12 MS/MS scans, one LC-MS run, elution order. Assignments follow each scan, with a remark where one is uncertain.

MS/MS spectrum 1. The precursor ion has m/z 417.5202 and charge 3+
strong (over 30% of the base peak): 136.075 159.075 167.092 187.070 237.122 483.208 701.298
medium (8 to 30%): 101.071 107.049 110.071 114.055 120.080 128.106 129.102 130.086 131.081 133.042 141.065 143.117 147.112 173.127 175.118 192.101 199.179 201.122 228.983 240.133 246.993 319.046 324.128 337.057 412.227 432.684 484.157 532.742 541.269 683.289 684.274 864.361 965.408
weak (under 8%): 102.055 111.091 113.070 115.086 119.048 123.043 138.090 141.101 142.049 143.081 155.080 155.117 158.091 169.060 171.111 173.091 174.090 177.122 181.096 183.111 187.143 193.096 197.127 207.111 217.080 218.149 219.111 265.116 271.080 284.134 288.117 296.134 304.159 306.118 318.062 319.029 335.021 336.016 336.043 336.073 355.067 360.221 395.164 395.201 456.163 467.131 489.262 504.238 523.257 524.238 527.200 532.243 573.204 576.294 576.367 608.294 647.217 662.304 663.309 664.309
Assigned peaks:
- y1 +K, 147.112
- y2 +A, 218.149
- y3 +H[+57.0215], 412.227
- y4 +E, 541.269
- y5 +C[+57.0215], 701.298
- y6 +Y, 864.361
- y6^2, 432.684
- y7 +T, 965.408
- y7^2, 483.208
- y8^2 +V, 532.742
- b2 +DA, 187.070
- y1-H2O, 129.102
- y1-NH3, 130.086
- y2-NH3, 201.122
- y3-NH3, 395.201
- y4-H2O, 523.257
- y4-NH3, 524.238
- y5-H2O, 683.289
- y5-NH3, 684.274
- b2-H2O, 169.060
- a2, 159.075
- internal-AV-CO, 143.117
- internal-AV, 171.111
- internal-TY-CO, 237.122
- internal-TY, 265.116
- internal-EH[+57.0215]-CO, 296.134
- internal-EH[+57.0215]-H2O, 306.118
- internal-EH[+57.0215], 324.128
- internal-EH[+57.0215]A, 395.164
- internal-C[+57.0215]EH[+57.0215], 484.157
- internal-YC[+57.0215]EH[+57.0215], 647.217
- E immonium, 102.055
- H immonium, 110.071
- C(cam) immonium, 133.042
- Y immonium, 136.075
Best candidate: DAVTYC[+57.0215]EH[+57.0215]AK
Estimated probability: 0.75

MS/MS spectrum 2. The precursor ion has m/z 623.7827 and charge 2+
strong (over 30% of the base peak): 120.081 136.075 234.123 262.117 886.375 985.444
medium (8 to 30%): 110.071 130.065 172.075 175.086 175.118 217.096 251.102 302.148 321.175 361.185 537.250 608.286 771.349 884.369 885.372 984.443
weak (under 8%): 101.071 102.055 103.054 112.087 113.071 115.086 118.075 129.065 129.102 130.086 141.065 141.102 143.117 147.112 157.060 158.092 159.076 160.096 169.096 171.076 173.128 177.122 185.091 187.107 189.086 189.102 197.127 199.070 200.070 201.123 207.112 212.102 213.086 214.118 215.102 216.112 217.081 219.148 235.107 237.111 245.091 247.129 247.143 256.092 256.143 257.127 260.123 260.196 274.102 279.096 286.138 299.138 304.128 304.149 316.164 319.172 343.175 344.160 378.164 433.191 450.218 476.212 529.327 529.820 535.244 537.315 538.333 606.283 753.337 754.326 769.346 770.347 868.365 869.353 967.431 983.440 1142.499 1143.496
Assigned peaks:
- y1 +R, 175.118
- y3 +GS, 319.172
- y5 +SE, 535.244
- y6 +A, 606.283
- y7 +Y, 769.346
- y8 +D, 884.369
- y9 +V, 983.440
- b2 +NF, 262.117
- b3 +V, 361.185
- b4 +D, 476.212
- y1-NH3, 158.092
- y3-NH3, 302.148
- b2-NH3, 245.091
- b3-H2O, 343.175
- b3-NH3, 344.160
- a2, 234.123
- internal-SEG-H2O, 256.092
- internal-SEG, 274.102
- internal-VDY, 378.164
- E immonium, 102.055
- R-NH3 immonium, 112.087
- F immonium, 120.081
- Y immonium, 136.075
- y7 iso1, 770.347
- y7 iso2, 771.349
- y8 iso1, 885.372
- y8 iso2, 886.375
- y9 iso1, 984.443
- y9 iso2, 985.444
Best candidate: NFVDYASEGSR picked at isotope +2
Estimated probability: 0.99
Monoisotopic mass: 1243.5469 Da
Protein: Signal peptidase complex subunit 3 (bma-spcs-3, A0A0K0J036)
Residues the ladder does not order: N1-F2, S7-E8, G9-S10

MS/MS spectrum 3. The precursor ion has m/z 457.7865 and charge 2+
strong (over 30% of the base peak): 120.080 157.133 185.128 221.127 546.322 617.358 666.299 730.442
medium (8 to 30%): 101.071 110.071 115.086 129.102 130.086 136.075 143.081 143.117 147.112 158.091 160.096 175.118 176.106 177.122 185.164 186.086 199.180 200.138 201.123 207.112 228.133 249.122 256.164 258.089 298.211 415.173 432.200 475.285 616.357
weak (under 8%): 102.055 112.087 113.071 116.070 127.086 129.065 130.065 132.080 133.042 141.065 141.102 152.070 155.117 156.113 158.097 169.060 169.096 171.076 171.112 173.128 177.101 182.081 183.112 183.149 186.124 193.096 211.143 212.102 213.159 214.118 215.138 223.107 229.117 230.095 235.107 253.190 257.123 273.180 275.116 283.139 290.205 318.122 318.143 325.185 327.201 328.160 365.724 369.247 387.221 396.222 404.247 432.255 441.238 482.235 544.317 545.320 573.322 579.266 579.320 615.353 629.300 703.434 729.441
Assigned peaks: -
Best candidate: unidentified

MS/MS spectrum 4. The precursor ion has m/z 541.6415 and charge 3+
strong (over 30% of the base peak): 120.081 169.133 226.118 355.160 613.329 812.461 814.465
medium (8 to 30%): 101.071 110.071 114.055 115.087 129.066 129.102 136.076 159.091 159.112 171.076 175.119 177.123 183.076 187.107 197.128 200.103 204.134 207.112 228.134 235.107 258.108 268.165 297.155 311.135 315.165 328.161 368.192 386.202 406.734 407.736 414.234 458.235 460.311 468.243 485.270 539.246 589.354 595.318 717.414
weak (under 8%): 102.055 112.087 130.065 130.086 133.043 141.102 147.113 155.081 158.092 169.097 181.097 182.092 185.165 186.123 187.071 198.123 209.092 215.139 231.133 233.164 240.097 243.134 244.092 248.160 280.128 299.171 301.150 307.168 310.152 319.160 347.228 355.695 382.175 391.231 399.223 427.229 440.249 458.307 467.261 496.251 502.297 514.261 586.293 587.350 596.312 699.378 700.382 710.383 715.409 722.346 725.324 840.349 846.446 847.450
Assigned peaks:
- y1 +R, 175.119
- y4 +IVA, 458.307
- y5 +E, 587.350
- y6 +Q, 715.409
- y7 +P, 812.461
- y7^2, 406.734
- b2 +VS, 187.107
- b4 +VQ, 414.234
- b5 +A, 485.270
- b6 +Q, 613.329
- b7 +P, 710.383
- y1-NH3, 158.092
- b2-H2O, 169.097
- b3-H2O, 268.165
- b5-H2O, 467.261
- b5-NH3, 468.243
- b6-H2O, 595.318
- a2, 159.112
- internal-AQP, 297.155
- internal-VQA, 299.171
- internal-SVQ, 315.165
- internal-QAQ, 328.161
- internal-PQE, 355.160
- internal-SVQA, 386.202
- internal-VQAQ, 427.229
- Q immonium, 101.071
- E immonium, 102.055
- R-NH3 immonium, 112.087
Best candidate: VSVQAQPVPQEIVAR picked at isotope +2
Estimated probability: 0.99
Monoisotopic mass: 1619.8995 Da
Residues the ladder does not order: V1-S2, V3-Q4, I12-A14

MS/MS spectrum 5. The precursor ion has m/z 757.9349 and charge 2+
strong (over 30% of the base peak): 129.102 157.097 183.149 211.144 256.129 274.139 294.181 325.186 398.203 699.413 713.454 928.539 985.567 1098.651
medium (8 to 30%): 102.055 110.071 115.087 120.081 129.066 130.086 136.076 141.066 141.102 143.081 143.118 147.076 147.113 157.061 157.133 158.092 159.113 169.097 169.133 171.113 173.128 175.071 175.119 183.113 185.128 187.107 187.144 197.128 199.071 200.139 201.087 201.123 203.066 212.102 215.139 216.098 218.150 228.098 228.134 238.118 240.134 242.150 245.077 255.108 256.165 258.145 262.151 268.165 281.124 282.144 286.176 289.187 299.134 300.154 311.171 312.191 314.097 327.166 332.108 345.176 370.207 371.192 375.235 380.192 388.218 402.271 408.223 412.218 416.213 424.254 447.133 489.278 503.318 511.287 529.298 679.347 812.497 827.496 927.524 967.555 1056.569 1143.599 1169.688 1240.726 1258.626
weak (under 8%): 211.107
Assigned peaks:
- y1 +K, 147.113
- y2 +A, 218.150
- y3 +A, 289.187
- y4 +L, 402.271
- y5 +T, 503.318
- y7 +PL, 713.454
- y8 +N, 827.496
- y9 +T, 928.539
- y10 +G, 985.567
- y11 +L, 1098.651
- y12 +A, 1169.688
- y13 +A, 1240.726
- b2 +SS, 175.071
- b3 +V, 274.139
- b4 +A, 345.176
- b5 +A, 416.213
- b6 +L, 529.298
- y1-H2O, 129.102
- y1-NH3, 130.086
- y2-H2O, 200.139
- y2-NH3, 201.123
- y10-H2O, 967.555
- b2-H2O, 157.061
- b3-H2O, 256.129
- b4-H2O, 327.166
- b5-H2O, 398.203
- b6-H2O, 511.287
- a2, 147.076
- a5, 388.218
- internal-SVA-H2O, 240.134
- internal-VAA, 242.150
- internal-AAL, 256.165
- internal-SVA, 258.145
- internal-TLA-H2O, 268.165
- internal-TLA, 286.176
- internal-PLT-H2O, 294.181
- internal-PLT, 312.191
- internal-NPL, 325.186
Best candidate: SSVAALGTNPLTLAAK picked at isotope +1
Estimated probability: 0.99
Monoisotopic mass: 1512.8512 Da
Protein: Bm6087 (Bm6087, A0A0H5S2U1)
Residues the ladder does not order: P10-L11

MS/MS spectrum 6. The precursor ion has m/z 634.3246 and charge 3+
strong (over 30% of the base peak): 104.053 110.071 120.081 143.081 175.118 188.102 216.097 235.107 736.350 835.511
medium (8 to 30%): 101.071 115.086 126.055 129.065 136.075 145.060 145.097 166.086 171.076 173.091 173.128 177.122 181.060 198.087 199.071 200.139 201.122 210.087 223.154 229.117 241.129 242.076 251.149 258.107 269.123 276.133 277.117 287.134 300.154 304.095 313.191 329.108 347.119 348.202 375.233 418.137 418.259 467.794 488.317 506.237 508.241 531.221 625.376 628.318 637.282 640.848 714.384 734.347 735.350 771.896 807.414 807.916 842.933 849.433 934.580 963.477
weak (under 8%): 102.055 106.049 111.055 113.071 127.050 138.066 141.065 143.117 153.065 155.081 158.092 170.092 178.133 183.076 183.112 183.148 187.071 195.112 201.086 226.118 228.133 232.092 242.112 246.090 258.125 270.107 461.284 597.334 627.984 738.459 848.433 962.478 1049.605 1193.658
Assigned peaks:
- y1 +R, 175.118
- y14^2, 807.414
- y15^2 +A, 842.933
- b2 +TN, 216.097
- b3 +A, 287.134
- y1-NH3, 158.092
- b2-H2O, 198.087
- b2-NH3, 199.071
- b3-H2O, 269.123
- b3-NH3, 270.107
- a2, 188.102
- p-H2O^3, 627.984
- p-NH3^3, 628.318
- Q immonium, 101.071
- M immonium, 104.053
- Y immonium, 136.075
- y14^2 iso1, 807.916
Best candidate: TNAYVAAQLDMIYGTIR picked at isotope +1
Estimated probability: 0.25

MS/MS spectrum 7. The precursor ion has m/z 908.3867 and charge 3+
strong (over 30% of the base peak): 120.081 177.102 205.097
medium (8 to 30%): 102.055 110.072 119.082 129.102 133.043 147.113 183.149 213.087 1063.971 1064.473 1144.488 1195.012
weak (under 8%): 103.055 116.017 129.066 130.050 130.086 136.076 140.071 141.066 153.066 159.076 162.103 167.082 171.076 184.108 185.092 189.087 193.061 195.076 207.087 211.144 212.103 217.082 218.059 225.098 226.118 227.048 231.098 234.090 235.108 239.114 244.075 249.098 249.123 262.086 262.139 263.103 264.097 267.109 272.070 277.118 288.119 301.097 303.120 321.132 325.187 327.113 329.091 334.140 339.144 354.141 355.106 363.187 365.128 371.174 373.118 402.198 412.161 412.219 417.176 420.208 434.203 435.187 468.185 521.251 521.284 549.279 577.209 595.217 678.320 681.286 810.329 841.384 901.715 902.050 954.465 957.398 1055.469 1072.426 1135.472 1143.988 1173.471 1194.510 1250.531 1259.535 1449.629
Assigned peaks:
- y1 +K, 147.113
- y2 +D, 262.139
- y3 +T, 363.187
- y4 +G, 420.208
- y5 +T, 521.251
- y6 +C[+57.0215], 681.286
- y7 +E, 810.329
- y8 +F, 957.398
- y9 +D, 1072.426
- y10 +T, 1173.471
- y12 +YI, 1449.629
- y18^2, 1063.971
- y19^2 +C[+57.0215], 1143.988
- y20^2 +T, 1194.510
- b2 +GF, 205.097
- b3 +E, 334.140
- b4 +T, 435.187
- b5 +C[+57.0215], 595.217
- y1-H2O, 129.102
- y1-NH3, 130.086
- y4-H2O, 402.198
- y19-NH3^2, 1135.472
- b4-H2O, 417.176
- b5-H2O, 577.209
- a2, 177.102
- p-H2O^3, 901.715
- p-NH3^3, 902.050
- internal-TG-H2O, 141.066
- internal-TG, 159.076
- internal-PI-CO, 183.149
- internal-TD-CO, 189.087
- internal-SH-H2O, 207.087
- internal-PI, 211.144
- internal-ET-H2O, 213.087
- internal-TD, 217.082
- internal-SH, 225.098
- internal-ET, 231.098
- internal-TC[+57.0215]-CO, 234.090
- internal-DF-CO, 235.108
- internal-HE-CO, 239.114
- internal-TC[+57.0215]-H2O, 244.075
- internal-HE-H2O, 249.098
- internal-FE-CO, 249.123
- internal-TC[+57.0215], 262.086
- internal-DF, 263.103
- internal-HE, 267.109
- internal-FE, 277.118
- internal-NSH-H2O, 321.132
- internal-PIN, 325.187
- internal-NSH, 339.144
- internal-SHE, 354.141
- internal-C[+57.0215]PI, 371.174
- internal-PINS, 412.219
- internal-NSHE, 468.185
- internal-PINSH, 549.279
- internal-PINSHE, 678.320
- E immonium, 102.055
- H immonium, 110.072
- F immonium, 120.081
- C(cam) immonium, 133.043
- Y immonium, 136.076
- y18^2 iso1, 1064.473
- y19^2 iso1, 1144.488
- y20^2 iso1, 1195.012
Best candidate: GFETC[+57.0215]PINSHEYITDFEC[+57.0215]TGTDK picked at isotope +2
Estimated probability: 0.99
Monoisotopic mass: 2720.1370 Da
Residues the ladder does not order: G1-F2, P6-E11, Y12-I13

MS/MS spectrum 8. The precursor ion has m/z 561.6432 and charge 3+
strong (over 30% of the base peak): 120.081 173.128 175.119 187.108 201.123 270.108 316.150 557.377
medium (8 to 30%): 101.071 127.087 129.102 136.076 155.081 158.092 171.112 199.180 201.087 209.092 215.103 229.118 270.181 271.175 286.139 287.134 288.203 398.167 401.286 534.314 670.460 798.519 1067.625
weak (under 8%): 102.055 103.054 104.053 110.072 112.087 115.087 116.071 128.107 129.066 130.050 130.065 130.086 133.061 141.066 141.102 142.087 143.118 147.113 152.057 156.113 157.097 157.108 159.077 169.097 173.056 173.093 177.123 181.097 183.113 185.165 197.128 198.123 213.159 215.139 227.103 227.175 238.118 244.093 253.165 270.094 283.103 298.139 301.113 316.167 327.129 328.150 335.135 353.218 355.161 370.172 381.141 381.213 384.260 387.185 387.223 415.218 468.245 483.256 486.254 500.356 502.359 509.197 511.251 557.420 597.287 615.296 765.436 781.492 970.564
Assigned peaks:
- y1 +R, 175.119
- y2 +L, 288.203
- y3 +L, 401.286
- y4 +V, 500.356
- y5 +G, 557.377
- y6 +L, 670.460
- y7 +Q, 798.519
- y9 +GD, 970.564
- y10 +P, 1067.625
- y10^2, 534.314
- b2 +SL, 201.123
- b3 +D, 316.150
- b4 +V, 415.218
- b5 +A, 486.254
- b6 +E, 615.296
- y1-H2O, 157.108
- y1-NH3, 158.092
- y2-NH3, 271.175
- y3-NH3, 384.260
- y7-NH3, 781.492
- b2-H2O, 183.113
- b3-H2O, 298.139
- b5-H2O, 468.245
- b6-H2O, 597.287
- a2, 173.128
- a4, 387.223
- internal-PG-CO, 127.087
- internal-GV-CO, 129.102
- internal-VA-CO, 143.118
- internal-PG, 155.081
- internal-GV, 157.097
- internal-VA, 171.112
- internal-GD, 173.056
- internal-AE-CO, 173.093
- internal-VL-CO, 185.165
- internal-DV-CO, 187.108
- internal-LL-CO, 199.180
- internal-AE, 201.087
- internal-EP-H2O, 209.092
- internal-VL, 213.159
- internal-DV, 215.103
- internal-EP, 227.103
- internal-LL, 227.175
- internal-LD, 229.118
- internal-DQ, 244.093
- internal-PGD, 270.108
- internal-LGV, 270.181
- internal-DVA, 286.139
- internal-GDQ, 301.113
- internal-AEPG, 355.161
- internal-PGDQ, 398.167
- internal-PGDQL, 511.251
- Q immonium, 101.071
- E immonium, 102.055
- R-NH3 immonium, 112.087
Best candidate: SLDVAEPGDQLGVLLR picked at isotope +1
Estimated probability: 0.99
Monoisotopic mass: 1680.9046 Da
Protein: Elongation factor Tu, mitochondrial (Bma-tufm-1, A0A4E9F3W6)
Residues the ladder does not order: S1-L2, G8-D9

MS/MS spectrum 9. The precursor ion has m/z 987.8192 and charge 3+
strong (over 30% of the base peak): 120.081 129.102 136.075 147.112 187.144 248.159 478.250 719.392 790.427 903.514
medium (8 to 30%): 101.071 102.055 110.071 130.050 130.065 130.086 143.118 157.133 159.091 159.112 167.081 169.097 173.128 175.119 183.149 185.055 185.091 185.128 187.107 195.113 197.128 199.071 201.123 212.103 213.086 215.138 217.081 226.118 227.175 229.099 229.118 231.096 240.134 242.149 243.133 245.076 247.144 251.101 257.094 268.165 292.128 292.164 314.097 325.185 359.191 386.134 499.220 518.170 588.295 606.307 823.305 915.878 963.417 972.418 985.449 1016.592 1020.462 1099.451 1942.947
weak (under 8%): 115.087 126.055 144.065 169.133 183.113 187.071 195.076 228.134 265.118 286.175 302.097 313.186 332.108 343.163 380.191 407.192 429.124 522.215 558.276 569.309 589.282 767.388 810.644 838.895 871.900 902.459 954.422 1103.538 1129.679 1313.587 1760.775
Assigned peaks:
- y1 +K, 147.112
- y2 +T, 248.159
- y4 +TE, 478.250
- y5 +Q, 606.307
- y6 +L, 719.392
- y7 +A, 790.427
- y8 +L, 903.514
- y9 +L, 1016.592
- y10 +L, 1129.679
- b2 +YK, 292.164
- b3 +D, 407.192
- b7, 823.305
- b9 +YI, 1099.451
- b11 +TL, 1313.587
- b16^2, 915.878
- b17^2 +L, 972.418
- y1-H2O, 129.102
- y1-NH3, 130.086
- y3-H2O, 359.191
- y5-H2O, 588.295
- y5-NH3, 589.282
- b17-H2O^2, 963.417
- internal-TLA-H2O, 268.165
- internal-TLA, 286.175
- internal-EDG, 302.097
- internal-ALQ, 313.186
- internal-DDT-H2O, 314.097
- internal-DDT, 332.108
- Q immonium, 101.071
- E immonium, 102.055
- Y immonium, 136.075
Best candidate: YKDEDGDYITLADDTDLLLALQTETK picked at isotope +2
Estimated probability: 0.99
Monoisotopic mass: 2958.4234 Da
Protein: Bm6960 (Bm6960, A0A0J9Y8Y0)
Residues the ladder does not order: Y1-K2, E4-D7, Y8-I9, T10-L11, A12-D16, T23-E24

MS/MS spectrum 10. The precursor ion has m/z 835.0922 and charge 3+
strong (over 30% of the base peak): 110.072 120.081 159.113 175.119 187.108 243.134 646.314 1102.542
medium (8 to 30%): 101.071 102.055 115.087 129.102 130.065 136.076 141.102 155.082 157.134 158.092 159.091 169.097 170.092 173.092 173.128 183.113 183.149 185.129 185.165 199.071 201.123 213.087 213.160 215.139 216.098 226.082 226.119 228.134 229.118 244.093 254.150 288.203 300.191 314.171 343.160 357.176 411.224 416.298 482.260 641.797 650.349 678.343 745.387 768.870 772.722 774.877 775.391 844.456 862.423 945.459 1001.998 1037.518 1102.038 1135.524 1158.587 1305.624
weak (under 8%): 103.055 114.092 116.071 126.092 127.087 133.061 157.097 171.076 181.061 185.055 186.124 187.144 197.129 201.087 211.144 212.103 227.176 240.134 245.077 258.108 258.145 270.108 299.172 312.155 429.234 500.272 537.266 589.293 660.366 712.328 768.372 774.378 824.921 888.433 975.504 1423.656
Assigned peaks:
- y1 +R, 175.119
- y2 +L, 288.203
- y3 +K, 416.298
- y5 +ED, 660.366
- y6 +D, 775.391
- y7 +S, 862.423
- y8 +L, 975.504
- y11 +SDQ, 1305.624
- y13^2 +LE, 774.378
- y15^2 +EV, 888.433
- y16^2 +N, 945.459
- y17^2 +L, 1001.998
- y18^2 +A, 1037.518
- y19^2 +E, 1102.038
- y20^2 +I, 1158.587
- y20^3, 772.722
- b2 +SV, 187.108
- b3 +I, 300.191
- b4 +E, 429.234
- b5 +A, 500.272
- y1-NH3, 158.092
- b2-H2O, 169.097
- b4-H2O, 411.224
- b5-H2O, 482.260
- a2, 159.113
- internal-ALN, 299.172
- internal-IEA, 314.171
- internal-NEV, 343.160
- internal-LNE, 357.176
- Q immonium, 101.071
- E immonium, 102.055
- y13^2 iso1, 774.877
- y19^2 iso1, 1102.542
Best candidate: SVIEALNEVLESDQLSDEDKLR picked at isotope +1
Estimated probability: 0.99
Monoisotopic mass: 2501.2497 Da
Protein: Bm3562 (bma-prp-39, A0A0H5SKL7)
Residues the ladder does not order: S1-V2, E8-V9, L10-E11, S12-Q14, E18-D19

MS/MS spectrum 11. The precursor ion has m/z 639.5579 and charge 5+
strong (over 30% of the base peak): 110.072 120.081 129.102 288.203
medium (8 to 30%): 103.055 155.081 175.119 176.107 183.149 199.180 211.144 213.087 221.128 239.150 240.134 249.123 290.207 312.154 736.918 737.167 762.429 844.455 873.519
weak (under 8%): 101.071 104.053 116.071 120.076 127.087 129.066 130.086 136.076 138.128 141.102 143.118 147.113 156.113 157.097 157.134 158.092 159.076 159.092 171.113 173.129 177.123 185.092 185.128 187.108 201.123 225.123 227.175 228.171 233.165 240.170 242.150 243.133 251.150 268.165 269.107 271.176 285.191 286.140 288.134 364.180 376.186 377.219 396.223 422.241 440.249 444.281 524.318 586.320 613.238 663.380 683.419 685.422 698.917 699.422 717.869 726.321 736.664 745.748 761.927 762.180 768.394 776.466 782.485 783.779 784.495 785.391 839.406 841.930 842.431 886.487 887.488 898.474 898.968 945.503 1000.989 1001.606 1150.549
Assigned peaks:
- y1 +R, 175.119
- y2 +I, 288.203
- y5 +IFD, 663.380
- y6 +I, 776.466
- y7 +P, 873.519
- y8 +K, 1001.606
- y12^2, 698.917
- y20^3, 745.748
- b2 +FT, 249.123
- b8, 844.455
- b15^2, 785.391
- b16^2 +L, 841.930
- b17^2 +I, 898.474
- y1-NH3, 158.092
- y2-NH3, 271.176
- b3-H2O, 288.134
- a2, 221.128
- internal-IPG, 268.165
- internal-GVK, 285.191
- internal-PDV, 312.154
- internal-IFD, 376.186
- internal-PGIQ, 396.223
- internal-VKPD, 440.249
- internal-PGIQK, 524.318
- internal-PIIFD, 586.320
- Q immonium, 101.071
- M immonium, 104.053
- H immonium, 110.072
- F immonium, 120.081
- y12^2 iso1, 699.422
- b16^2 iso1, 842.431
- b17^2 iso1, 898.968
Best candidate: FTGVKPDVIGEGTHMLIPGIQKPIIFDIR picked at isotope +2
Estimated probability: 0.85
Monoisotopic mass: 3190.7577 Da
Protein: Prohibitin (bma-phb-1, A0A0J9YC91)
Residues the ladder does not order: F1-T2, G3-V8, G10-M15, P18-Q21, I25-D27

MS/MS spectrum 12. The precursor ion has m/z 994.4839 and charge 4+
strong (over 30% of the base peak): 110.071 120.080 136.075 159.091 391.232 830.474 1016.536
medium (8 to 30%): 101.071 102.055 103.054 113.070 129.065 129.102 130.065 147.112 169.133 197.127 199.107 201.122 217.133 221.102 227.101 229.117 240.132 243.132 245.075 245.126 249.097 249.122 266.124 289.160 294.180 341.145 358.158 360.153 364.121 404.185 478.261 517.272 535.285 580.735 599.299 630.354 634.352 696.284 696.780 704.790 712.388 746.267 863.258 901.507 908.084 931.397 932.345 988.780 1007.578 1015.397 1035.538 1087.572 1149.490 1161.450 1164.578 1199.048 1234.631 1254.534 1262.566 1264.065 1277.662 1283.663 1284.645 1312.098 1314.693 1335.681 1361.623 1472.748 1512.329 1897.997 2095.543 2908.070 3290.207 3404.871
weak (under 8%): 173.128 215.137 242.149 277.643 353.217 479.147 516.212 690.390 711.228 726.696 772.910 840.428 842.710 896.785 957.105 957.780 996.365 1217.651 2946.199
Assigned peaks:
- y1 +K, 147.112
- y2 +F, 294.180
- y3 +P, 391.232
- y4 +S, 478.261
- y5 +G, 535.285
- y6 +V, 634.352
- y8 +PV, 830.474
- y9 +A, 901.507
- y10 +D, 1016.536
- y11 +A, 1087.572
- y12 +F, 1234.631
- y13 +T, 1335.681
- b2 +QH, 266.124
- b6, 746.267
- b7 +W, 932.345
- b8^2 +V, 516.212
- b9^2 +E, 580.735
- b11^2 +FT, 704.790
- b15^2, 931.397
- y1-H2O, 129.102
- y5-H2O, 517.272
- b2-NH3, 249.097
- b3-NH3, 364.121
- b4-NH3, 479.147
- b11-NH3^2, 696.284
- b23-NH3^2, 1361.623
- a1, 101.071
- internal-PV-CO, 169.133
- internal-PV, 197.127
- internal-TP, 199.107
- internal-VE-CO, 201.122
- internal-IT, 215.137
- internal-PF-CO, 217.133
- internal-PE, 227.101
- internal-VE, 229.117
- internal-QI, 242.149
- internal-IE, 243.132
- internal-PF, 245.126
- internal-FT, 249.122
- internal-PEN, 341.145
- internal-PVVG, 353.217
- E immonium, 102.055
- H immonium, 110.071
- F immonium, 120.080
- Y immonium, 136.075
- W immonium, 159.091
- b11-NH3^2 iso1, 696.780
Best candidate: QHDDSYWVEFTPENIGVHQIEITFADAPVVGSPFK picked at isotope +2
Estimated probability: 0.80
Could also be: QHDDSYWVEFTPENIGVHQ[+0.9840]IEITFADAPVVGSPFK picked at isotope +1, probability 0.10; QHDDSYWVEFTPEN[+0.9840]IGVHQIEITFADAPVVGSPFK picked at isotope +1, probability 0.05
Protein: BMA-FLN-2, isoform a (bma-fln-2, A0A0H5S7S3)

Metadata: The sample was sourced from Brugia malayi. Experimental condition: material: microfilariae; time: microfilariae; treatment: PNGase F deglycosylation in 18O water; extract: total tryptic peptides (no enrichment). The protease here was trypsin. Spectra were acquired by HCD fragmentation; the instrument was Q Exactive.